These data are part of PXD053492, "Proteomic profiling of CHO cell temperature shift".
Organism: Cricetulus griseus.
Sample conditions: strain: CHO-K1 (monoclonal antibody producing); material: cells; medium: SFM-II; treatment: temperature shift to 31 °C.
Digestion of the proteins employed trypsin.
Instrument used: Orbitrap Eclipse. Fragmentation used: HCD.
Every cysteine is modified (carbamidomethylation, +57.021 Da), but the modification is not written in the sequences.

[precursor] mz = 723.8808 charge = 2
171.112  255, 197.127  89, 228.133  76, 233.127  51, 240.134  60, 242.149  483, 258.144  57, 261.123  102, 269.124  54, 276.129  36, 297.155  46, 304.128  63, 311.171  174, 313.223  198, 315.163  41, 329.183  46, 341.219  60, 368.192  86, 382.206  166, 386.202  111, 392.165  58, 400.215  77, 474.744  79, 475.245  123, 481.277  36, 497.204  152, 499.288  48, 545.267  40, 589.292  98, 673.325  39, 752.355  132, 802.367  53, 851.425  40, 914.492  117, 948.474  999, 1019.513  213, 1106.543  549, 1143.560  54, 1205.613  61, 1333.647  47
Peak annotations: [(475.245, "y4"), (589.292, "y5"), (752.355, "y6"), (851.425, "y7"), (948.474, "y8"), (474.744, "y8^2"), (1019.513, "y9"), (1106.543, "y10"), (1205.613, "y11"), (171.112, "b2"), (242.149, "b3"), (341.219, "b4"), (499.288, "b6"), (258.144, "y2-H2O"), (386.202, "y3-H2O"), (545.267, "y10-NH3^2"), (481.277, "b6-H2O"), (313.223, "a4"), (197.127, "internal PV"), (228.133, "internal GAV"), (315.163, "internal GAVS"), (329.183, "internal AVSA"), (673.325, "internal PVYNAQ")]
Interpretation: IGAVSAPVYNAQEK, confident
Formula: C64H103N17O21
Mass error: -3.0 ppm
Share of listed intensity explained: 73%
Backbone bonds with an ion: 9 of 13
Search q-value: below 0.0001